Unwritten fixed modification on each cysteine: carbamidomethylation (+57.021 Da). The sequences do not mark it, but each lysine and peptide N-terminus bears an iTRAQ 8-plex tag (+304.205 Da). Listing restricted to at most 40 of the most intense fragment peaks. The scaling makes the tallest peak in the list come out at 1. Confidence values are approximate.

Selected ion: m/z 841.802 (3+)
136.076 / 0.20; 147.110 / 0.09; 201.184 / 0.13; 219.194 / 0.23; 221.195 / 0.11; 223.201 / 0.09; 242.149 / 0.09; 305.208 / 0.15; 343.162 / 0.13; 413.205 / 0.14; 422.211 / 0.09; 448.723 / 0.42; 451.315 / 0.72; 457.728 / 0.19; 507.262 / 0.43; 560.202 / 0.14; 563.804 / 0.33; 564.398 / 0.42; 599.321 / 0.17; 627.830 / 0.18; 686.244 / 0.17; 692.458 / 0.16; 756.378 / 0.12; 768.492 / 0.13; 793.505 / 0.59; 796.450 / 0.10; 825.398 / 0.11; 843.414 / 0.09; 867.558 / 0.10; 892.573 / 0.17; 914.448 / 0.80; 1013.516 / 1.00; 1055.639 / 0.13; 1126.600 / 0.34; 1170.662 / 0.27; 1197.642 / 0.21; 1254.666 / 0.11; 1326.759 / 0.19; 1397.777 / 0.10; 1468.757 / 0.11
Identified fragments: 451.315: y1 +K, 564.398: y2 +I, 692.458: y3 +Q, 793.505: y4 +T, 892.573: y5 +V, 1055.639: y6 +Y, 1170.662: y7 +D, 1326.759: y9 +GV, 1397.777: y10 +A, 756.378: b5, 843.414: b6 +S, 914.448: b7 +A, 1013.516: b8 +V, 1126.600: b9 +I, 1197.642: b10 +A, 1254.666: b11 +G, 1468.757: b13 +VD, 825.398: b6-H2O, 242.149: internal QI, 343.162: internal AGVD, 136.076: Imm-Y
Putative IDs: {"GSGSYSAVIAGVDYVTQIK": "99%"}
Mods: only the fixed ones
Theoretical neutral mass: 2522.3842 Da
Matched intensity: 64%
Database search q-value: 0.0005
From protein: subtilisin (PHATRDRAFT_48493, B7G7C5)
Location: 209-227
Species: Phaeodactylum tricornutum
Residues the ladder does not order: G1-Y5

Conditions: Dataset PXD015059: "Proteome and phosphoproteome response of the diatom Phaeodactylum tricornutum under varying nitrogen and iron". This one is from Phaeodactylum tricornutum. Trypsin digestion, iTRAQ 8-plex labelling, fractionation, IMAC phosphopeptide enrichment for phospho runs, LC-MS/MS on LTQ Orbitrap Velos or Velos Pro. The enzyme used for digestion was trypsin. Measurements were performed with LTQ Orbitrap Velos as the instrument.